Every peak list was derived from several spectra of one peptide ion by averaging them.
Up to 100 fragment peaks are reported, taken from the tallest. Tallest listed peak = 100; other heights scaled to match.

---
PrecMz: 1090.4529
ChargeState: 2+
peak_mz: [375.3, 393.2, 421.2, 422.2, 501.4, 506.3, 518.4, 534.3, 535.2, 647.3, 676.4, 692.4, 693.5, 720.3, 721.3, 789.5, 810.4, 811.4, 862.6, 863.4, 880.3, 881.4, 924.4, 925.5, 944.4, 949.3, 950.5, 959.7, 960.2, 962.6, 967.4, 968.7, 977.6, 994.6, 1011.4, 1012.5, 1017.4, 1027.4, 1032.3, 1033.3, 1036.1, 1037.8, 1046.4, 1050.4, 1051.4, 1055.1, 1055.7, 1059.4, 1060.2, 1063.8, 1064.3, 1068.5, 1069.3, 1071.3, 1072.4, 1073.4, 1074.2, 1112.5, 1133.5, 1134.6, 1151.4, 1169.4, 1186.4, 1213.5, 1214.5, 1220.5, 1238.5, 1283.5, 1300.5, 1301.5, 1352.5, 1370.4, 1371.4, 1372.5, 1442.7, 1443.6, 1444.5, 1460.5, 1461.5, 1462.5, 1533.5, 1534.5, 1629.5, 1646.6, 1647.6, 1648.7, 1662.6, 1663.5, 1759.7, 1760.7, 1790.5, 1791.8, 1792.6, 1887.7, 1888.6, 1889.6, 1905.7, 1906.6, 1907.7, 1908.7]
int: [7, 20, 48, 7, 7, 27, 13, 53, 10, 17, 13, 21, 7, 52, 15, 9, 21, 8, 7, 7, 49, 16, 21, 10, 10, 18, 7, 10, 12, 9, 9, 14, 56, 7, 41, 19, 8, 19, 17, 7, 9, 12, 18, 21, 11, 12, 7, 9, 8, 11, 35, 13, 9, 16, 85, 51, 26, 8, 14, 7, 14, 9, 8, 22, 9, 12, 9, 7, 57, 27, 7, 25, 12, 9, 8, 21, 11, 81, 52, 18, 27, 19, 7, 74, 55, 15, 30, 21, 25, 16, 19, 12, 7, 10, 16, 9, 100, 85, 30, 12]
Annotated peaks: y5 at 647.3; y6 at 810.4; y7 at 924.4; y8 at 1011.4; y9 at 1112.5; y10 at 1213.5; y11 at 1300.5; y12 at 1460.5; y13 at 1646.6; y14 at 1759.7; y16^2+ at 977.6; b4 at 421.2; b5 at 534.3; b6 at 720.3; b7 at 880.3; b8 at 967.4; b9 at 1068.5; b10 at 1169.4; b12 at 1370.4; b13 at 1533.5; b14 at 1662.6; b16 at 1905.7; b17^2+ at 1017.4; y11-NH3 at 1283.5; y13-NH3 at 1629.5; b8-H2O at 949.3; b9-H2O at 1050.4; b10-H2O at 1151.4; b11-H2O at 1238.5; b12-H2O at 1352.5; b16-H2O at 1887.7; b16-NH3 at 1888.6; a4 at 393.2; b4 13C at 422.2; b5 13C at 535.2; b6 13C at 721.3; y6 13C at 811.4; b7 13C at 881.4; y7 13C at 925.5; y8 13C at 1012.5; b9 13C at 1069.3; y10 13C at 1214.5; y11 13C at 1301.5; b12 13C at 1371.4; y12 13C at 1461.5; b13 13C at 1534.5; y13 13C at 1647.6; b14 13C at 1663.5; y14 13C at 1760.7; b16-NH3 13C at 1889.6; b16 13C at 1906.6
Suggested sequence: Q[-17.0265]DGHLWC[+57.0215]STTSNYEQDQK
P(correct): 99%
Mods: cyclisation to pyroglutamate on Q1 and carbamidomethylation on C7
Calculated monoisotopic mass: 2178.8913 Da
Share of listed intensity explained: 65%
Backbone bonds with an ion: 14 of 17
Taxon: Rattus norvegicus
Order taken from the database: Q1-D2, G3-H4, Q15-D16

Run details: Sample organism: Rattus norvegicus. MS/MS fragmentation: CID. Fragments were measured at unit resolution, so match them within 0.5 m/z.